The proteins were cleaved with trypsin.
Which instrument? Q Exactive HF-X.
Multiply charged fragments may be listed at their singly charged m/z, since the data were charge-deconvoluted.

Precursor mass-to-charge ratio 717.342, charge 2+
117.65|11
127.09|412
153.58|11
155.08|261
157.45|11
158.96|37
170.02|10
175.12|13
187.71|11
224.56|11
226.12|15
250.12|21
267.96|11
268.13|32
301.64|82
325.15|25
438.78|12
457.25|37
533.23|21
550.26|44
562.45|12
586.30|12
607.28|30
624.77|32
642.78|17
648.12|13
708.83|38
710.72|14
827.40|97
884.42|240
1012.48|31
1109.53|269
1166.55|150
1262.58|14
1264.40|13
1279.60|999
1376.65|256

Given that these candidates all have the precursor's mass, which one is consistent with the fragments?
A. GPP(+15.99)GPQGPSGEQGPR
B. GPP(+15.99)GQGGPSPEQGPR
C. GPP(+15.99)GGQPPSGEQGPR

It is A, GPP(+15.99)GPQGPSGEQGPR. Matches among the b and y ions: 15 for A, 10 for B and 12 for C.

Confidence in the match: 0.90
Fragment assignments:
127.09: a2
155.08: b2
175.12: y1
226.12: internal PQ
250.12: b3-H2O
268.13: b3
325.15: b4
457.25: y4
533.23: b6-NH3
550.26: b6
586.30: y5
607.28: b7
708.83: precursor-NH3++
827.40: y8
884.42: y9
1012.48: y10
1109.53: y11
1166.55: y12
1262.58: y13-NH3
1279.60: y13
1376.65: y14